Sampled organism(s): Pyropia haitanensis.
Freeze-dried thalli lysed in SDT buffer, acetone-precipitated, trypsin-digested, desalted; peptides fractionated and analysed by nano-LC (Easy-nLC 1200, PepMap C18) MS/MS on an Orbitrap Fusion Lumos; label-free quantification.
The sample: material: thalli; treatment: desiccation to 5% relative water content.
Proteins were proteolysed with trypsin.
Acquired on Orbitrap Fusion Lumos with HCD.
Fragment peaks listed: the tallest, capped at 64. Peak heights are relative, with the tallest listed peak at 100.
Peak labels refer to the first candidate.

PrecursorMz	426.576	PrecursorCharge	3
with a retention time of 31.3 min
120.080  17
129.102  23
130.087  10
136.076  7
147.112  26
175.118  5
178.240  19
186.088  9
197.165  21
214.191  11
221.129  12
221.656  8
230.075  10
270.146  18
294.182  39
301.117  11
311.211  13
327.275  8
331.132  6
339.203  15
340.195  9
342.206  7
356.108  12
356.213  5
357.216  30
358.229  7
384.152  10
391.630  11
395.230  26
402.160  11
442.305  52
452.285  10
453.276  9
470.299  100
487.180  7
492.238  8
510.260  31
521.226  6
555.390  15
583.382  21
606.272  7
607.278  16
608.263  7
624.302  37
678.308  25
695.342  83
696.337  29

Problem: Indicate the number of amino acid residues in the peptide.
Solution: A total of 11 residues.

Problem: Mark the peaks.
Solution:
470.299 b4
695.342 y6
442.305 a4
294.182 y2
624.302 y5
510.260 y4
357.216 b3
395.230 y3
147.112 y1
678.308 y6-NH3
129.102 y1-H2O
583.382 b5
120.080 immonium F
607.278 y5-NH3
339.203 b3-H2O
555.390 a5
301.117 int(AND)
214.191 a2
130.087 y1-NH3
452.285 b4-H2O
453.276 b4-NH3
186.088 int(AN)
492.238 y4-H2O
342.206 int(LDI)

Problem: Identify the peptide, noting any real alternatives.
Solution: KLDIIANDTFK 99%

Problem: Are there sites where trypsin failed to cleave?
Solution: The missed-cleavage count is 1, with no cut after K1.

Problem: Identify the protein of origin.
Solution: Uncharacterized protein (I4F81_000526, A0ACC3BJ32, Pyropia yezoensis), residues 93 to 103 (not unique: other genes encoding it, 1).